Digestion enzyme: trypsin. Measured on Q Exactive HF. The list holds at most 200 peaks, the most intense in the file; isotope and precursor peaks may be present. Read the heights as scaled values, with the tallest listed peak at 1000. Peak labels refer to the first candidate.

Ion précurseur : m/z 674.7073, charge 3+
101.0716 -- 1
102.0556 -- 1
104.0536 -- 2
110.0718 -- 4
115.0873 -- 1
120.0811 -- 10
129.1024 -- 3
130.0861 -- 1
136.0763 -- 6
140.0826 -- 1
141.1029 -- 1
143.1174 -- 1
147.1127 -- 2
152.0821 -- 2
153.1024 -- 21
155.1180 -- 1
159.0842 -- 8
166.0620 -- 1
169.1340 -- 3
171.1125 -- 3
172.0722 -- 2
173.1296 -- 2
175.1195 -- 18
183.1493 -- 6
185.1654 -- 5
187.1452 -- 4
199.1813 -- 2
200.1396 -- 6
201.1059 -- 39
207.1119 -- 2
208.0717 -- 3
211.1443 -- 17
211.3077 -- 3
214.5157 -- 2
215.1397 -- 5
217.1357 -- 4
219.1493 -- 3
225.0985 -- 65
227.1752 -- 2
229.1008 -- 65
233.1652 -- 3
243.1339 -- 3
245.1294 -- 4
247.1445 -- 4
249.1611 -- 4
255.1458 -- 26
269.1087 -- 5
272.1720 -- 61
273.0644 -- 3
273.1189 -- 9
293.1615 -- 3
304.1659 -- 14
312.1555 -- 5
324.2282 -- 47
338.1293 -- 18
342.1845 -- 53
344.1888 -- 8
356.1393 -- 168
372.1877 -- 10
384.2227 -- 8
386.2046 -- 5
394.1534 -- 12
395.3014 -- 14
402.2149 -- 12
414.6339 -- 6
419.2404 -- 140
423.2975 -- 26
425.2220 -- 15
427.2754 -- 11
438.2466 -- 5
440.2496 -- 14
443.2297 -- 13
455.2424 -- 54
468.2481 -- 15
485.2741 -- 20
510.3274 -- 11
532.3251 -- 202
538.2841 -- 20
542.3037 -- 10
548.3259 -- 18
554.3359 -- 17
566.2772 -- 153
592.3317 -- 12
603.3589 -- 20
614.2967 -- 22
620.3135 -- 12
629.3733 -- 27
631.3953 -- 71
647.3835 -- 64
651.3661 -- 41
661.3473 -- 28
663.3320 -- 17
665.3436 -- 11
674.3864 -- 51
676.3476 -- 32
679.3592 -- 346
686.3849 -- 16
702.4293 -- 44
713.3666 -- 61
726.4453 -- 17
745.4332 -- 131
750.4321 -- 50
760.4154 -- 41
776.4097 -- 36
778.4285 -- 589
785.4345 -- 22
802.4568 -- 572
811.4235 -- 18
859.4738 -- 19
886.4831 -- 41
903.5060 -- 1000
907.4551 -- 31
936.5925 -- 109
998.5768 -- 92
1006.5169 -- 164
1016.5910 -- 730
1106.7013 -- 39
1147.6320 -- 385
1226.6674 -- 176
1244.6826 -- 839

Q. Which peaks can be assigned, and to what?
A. 175.1195 (y1); 272.1720 (y2); 419.2404 (y3); 532.3251 (y4); 631.3953 (y5); 745.4332 (y6); 802.4568 (y7); 903.5060 (y8); 1016.5910 (y9); 1147.6320 (y10); 1244.6826 (y11); 225.0985 (b2); 356.1393 (b3); 566.2772 (b5); 679.3592 (b6); 778.4285 (b7); 438.2466 (b8^2); 1006.5169 (b9); 255.1458 (y2-NH3); 402.2149 (y3-NH3); 785.4345 (y7-NH3); 886.4831 (y8-NH3); 998.5768 (y9-H2O); 1226.6674 (y11-H2O); 338.1293 (b3-H2O); 661.3473 (b6-H2O); 760.4154 (b7-H2O); 538.2841 (a5); 651.3661 (a6); 750.4321 (a7); 172.0722 (internal GN); 183.1493 (internal PL-CO); 187.1452 (internal LT-CO); 199.1813 (internal LL-CO); 201.1059 (internal MP-CO); 211.1443 (internal PL); 215.1397 (internal LT); 217.1357 (internal FP-CO); 227.1752 (internal LL); 229.1008 (internal MP); 245.1294 (internal FP); 269.1087 (internal HM); 273.1189 (internal TGN); 324.2282 (internal PLL); 342.1845 (internal MPL); 372.1877 (internal TGNV); 384.2227 (internal GNVL); 386.2046 (internal LTGN); 423.2975 (internal PLLV); 443.2297 (internal PMLT); 614.2967 (internal PMLTGN); 104.0536 (imm. M); 110.0718 (imm. H); 120.0811 (imm. F)

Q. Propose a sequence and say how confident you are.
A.
1) SHMPLLVPMLTGNVLFPR [0.99]